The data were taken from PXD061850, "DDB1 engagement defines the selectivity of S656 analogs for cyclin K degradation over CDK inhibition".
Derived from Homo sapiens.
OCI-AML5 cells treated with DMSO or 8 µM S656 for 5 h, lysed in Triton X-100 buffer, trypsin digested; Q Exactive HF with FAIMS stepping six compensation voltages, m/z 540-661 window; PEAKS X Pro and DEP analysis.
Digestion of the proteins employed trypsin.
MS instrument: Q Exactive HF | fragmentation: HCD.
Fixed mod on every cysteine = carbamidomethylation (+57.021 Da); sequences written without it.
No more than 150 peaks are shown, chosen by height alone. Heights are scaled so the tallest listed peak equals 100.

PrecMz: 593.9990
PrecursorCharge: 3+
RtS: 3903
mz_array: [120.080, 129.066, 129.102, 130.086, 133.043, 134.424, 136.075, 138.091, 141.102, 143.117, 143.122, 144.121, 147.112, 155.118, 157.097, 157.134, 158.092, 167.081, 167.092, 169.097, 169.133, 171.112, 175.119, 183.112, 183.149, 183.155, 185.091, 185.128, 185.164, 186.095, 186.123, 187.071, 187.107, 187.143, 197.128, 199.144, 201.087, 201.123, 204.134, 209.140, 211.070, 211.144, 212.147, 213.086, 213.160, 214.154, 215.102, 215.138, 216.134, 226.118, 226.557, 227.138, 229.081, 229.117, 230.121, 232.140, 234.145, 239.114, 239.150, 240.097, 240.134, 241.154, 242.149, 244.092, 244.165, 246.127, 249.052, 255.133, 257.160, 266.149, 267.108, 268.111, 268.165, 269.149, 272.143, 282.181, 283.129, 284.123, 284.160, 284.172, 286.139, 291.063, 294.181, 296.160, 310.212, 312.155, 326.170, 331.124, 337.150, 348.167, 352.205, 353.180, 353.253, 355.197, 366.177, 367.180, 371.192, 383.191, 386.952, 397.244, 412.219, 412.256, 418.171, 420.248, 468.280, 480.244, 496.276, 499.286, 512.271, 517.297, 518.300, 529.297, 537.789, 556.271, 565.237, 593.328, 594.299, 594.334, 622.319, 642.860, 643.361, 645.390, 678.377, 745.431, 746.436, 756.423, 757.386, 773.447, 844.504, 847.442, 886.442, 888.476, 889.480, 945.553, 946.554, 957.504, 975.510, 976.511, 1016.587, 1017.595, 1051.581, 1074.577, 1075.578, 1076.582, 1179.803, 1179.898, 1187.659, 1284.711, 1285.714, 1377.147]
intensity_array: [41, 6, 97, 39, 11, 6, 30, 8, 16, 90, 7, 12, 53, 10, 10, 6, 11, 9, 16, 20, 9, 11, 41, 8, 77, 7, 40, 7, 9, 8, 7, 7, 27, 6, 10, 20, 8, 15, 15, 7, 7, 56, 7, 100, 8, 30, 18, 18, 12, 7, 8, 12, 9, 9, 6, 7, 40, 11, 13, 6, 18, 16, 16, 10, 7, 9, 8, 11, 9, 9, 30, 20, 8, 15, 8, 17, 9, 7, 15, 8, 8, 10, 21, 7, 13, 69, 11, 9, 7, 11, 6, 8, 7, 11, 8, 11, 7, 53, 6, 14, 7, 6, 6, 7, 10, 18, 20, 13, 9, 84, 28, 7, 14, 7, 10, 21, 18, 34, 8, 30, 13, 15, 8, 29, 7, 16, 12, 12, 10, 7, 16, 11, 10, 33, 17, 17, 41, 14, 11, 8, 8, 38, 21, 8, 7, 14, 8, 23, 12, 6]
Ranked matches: {"IPDVAPIVSDQKPSVSK": "99%"}
Chemical formula: C79H134N20O26; Bond coverage: 14 of 16; Taxon: Homo sapiens; Stretches of unproven order: I1-P2, S14-V15
Ions assigned: [(129.10, "y1-H2O"), (517.30, "y5"), (183.15, "a2"), (312.16, "int(PDV)"), (211.14, "b2"), (147.11, "y1"), (383.19, "int(PDVA)"), (975.51, "y9"), (234.15, "y2"), (130.09, "y1-NH3"), (1074.58, "y10"), (642.86, "y12++"), (518.30, "y5 iso1"), (1284.71, "y12"), (593.33, "int(PDVAPI)"), (1075.58, "y10 iso1"), (496.28, "b5"), (480.24, "int(PDVAP)"), (957.50, "y9-H2O"), (282.18, "int(API)"), (756.42, "y7-NH3"), (645.39, "y6"), (284.16, "int(PSV)"), (537.79, "y10++"), (397.24, "int(PIVS)"), (976.51, "y9 iso1"), (643.36, "y12++ iso1"), (499.29, "y5-H2O"), (310.21, "int(PIV)"), (1285.71, "y12 iso1"), (773.45, "y7"), (216.13, "y2-H2O"), (326.17, "b3"), (888.48, "y8"), (468.28, "a5"), (889.48, "y8 iso1"), (266.15, "int(PSV-H2O)"), (512.27, "int(PIVSD)"), (331.12, "int(SDQ)"), (268.17, "int(VAP)"), (678.38, "y13++"), (1076.58, "y10 iso2"), (286.14, "int(DVA)"), (1187.66, "y11"), (212.15, "b2 iso1"), (371.19, "int(PSVS)"), (420.25, "y4"), (412.26, "int(KPSV)")]